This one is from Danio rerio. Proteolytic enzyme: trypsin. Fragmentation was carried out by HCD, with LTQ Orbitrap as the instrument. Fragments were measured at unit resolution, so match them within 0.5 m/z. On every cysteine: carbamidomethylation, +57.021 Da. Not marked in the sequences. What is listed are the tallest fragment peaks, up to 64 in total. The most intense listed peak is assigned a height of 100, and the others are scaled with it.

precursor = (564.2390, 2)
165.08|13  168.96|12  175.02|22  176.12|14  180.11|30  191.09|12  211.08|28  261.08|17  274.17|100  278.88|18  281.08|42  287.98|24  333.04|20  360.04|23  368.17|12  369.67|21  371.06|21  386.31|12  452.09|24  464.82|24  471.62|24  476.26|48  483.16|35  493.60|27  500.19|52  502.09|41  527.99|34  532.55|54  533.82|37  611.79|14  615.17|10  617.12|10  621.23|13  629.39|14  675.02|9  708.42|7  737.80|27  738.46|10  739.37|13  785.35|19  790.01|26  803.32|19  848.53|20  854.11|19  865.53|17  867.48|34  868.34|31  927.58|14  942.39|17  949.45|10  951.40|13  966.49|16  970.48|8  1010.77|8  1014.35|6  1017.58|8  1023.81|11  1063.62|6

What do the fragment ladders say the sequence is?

The precursor ion (m/z 564.2390, charge 2+) has a neutral mass of 1126.463 Da.

For the y series, read from the C-terminus and start from water plus a proton (19.018):
y1 175.02: +156.00 = R
y2 274.17: +99.15 = V
y4 476.26: +202.09 = a gap, perhaps A + M, or D + S, or T + T
y6 738.46: +262.20 = a gap, perhaps D + F, or D + M(+15.99), or M + M, or V + Y
y7 867.48: +129.02 = E
y8 1014.35: +146.87 = tentatively F, or M(+15.99)
Subtracting the last y ion from MH+: 113.12 = L/I

b ladder (N-terminus first), start = proton (1.007):
b2 261.08: +260.07 = a gap, perhaps E + M, or F + L/I, or L/I + M(+15.99), or P + Y
b 739.37: +478.29 = an unassigned stretch
b 854.11: +114.74 = D
Interval from the last b ion to the full peptide (MH+ less H2O): 255.35 = a gap, perhaps R + V

b 739.37 plus y 476.26 differs from the neutral mass plus two protons by 87.15 = S

The steps fix L[146.87 Da]E[262.20 Da]SDVR, where a mass stands for residues that they leave open. L is written for L/I.

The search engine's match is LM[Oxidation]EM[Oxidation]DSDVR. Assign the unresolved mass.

146.87 = M[Oxidation] (calculated 147.035)
262.20 = M[Oxidation]D (calculated 262.062)
Its calculated mass is 1126.463 Da, and the precursor gives 1126.463.

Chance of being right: 0.99
Peak labels:
- y1, 175.02
- b2, 261.08
- y2, 274.17
- y6^2, 369.67
- y4, 476.26
- y6, 738.46
- b6, 739.37
- b7, 854.11
- y7, 867.48
- y8, 1014.35